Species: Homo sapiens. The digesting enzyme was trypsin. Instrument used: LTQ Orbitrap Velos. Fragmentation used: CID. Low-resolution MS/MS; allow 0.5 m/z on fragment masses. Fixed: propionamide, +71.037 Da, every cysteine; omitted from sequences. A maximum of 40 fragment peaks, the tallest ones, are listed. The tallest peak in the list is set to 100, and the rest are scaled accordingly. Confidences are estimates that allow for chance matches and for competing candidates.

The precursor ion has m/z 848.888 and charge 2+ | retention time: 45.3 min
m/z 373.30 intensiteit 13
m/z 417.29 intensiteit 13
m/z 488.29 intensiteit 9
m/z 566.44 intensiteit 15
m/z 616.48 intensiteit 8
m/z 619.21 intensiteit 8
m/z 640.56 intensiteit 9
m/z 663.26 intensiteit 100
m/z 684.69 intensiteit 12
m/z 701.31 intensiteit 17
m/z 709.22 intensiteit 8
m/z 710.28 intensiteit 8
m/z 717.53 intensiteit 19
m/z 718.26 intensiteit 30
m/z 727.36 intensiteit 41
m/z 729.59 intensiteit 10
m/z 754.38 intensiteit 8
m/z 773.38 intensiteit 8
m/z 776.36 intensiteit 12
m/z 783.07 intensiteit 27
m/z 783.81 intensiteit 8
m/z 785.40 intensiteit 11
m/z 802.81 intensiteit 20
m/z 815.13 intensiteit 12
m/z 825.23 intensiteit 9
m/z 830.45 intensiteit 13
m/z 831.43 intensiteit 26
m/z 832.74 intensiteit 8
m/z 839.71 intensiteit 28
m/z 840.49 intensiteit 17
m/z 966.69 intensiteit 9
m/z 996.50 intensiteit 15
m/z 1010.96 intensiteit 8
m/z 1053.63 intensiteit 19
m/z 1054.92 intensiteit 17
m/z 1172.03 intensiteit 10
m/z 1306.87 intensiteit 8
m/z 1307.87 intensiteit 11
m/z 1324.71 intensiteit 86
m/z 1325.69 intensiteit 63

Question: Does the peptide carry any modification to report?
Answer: No reportable modification.

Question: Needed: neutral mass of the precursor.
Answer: The calculation (m/z − 1.00728) × 2 returns 1695.761 Da.

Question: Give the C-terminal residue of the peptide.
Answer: N = asparagine.

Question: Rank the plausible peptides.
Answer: MLQPCGPPADKPEEN
Conf.: very strong, 99%

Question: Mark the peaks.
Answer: 373.30 b3 | 488.29 y4 | 616.48 y5 | 663.26 y12++ | 701.31 b6 | 783.81 y14++ | 785.40 y7-NH3 | 966.69 b9 | 996.50 y9 | 1053.63 y10 | 1324.71 y12 | 1325.69 y12 isotope

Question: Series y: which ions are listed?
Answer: y4, y5, y9, y10, y12 and y14.

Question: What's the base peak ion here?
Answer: The identity of the m/z 663.26 peak is y12++: the last 12 residues (PCGPPADKPEEN), charge 2+.

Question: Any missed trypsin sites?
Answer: None.

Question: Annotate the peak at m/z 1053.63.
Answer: That peak, m/z 1053.63, is y10: the last 10 residues (GPPADKPEEN), charge 1+.